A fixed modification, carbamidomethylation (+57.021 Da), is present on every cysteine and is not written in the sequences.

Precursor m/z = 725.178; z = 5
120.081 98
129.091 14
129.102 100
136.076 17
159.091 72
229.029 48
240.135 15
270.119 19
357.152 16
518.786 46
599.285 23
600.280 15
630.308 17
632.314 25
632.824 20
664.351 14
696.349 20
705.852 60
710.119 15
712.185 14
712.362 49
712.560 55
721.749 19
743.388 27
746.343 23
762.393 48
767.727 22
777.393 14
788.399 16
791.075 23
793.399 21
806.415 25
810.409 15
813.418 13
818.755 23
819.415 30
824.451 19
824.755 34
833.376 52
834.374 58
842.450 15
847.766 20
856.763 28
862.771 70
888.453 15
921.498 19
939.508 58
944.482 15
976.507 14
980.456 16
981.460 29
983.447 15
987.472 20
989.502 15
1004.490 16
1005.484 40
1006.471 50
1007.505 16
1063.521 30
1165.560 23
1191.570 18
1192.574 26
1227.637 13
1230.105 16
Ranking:
#1 KKYEGGRELSDFISYLQREATNPPVIQEEKP (confidence 0.90)
PTMs: none
Monoisotopic mass: 3620.8475 Da
Matched intensity: 37%
Taxon: Homo sapiens
Matched peaks: 120.081 imm(F) | 129.102 b2^2 | 136.076 imm(Y) | 518.786 y9^2 | 630.308 y5 | 632.314 b11^2 | 705.852 b12^2 | 743.388 y6 | 762.393 b13^2 | 791.075 b20^3 | 824.451 y7-H2O | 824.755 b21^3 | 842.450 y7 | 862.771 b22^3 | 921.498 y8-H2O | 939.508 y8 | 1227.637 b21-H2O^2
Probable second peptide in the scan: KSEEITTGSAWFSFLESHN/3 at m/z 724.01, with 270.119 y2 | 357.152 y3 | 746.343 y6 | 833.376 y7 | 1004.490 b10

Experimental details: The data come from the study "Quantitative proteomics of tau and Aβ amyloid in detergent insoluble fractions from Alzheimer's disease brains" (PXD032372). The sample derives from Homo sapiens. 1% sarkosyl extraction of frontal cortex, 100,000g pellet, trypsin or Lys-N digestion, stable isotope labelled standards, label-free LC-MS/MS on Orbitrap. The peptides result from digestion with Lys-N. Measured on Orbitrap Eclipse (HCD).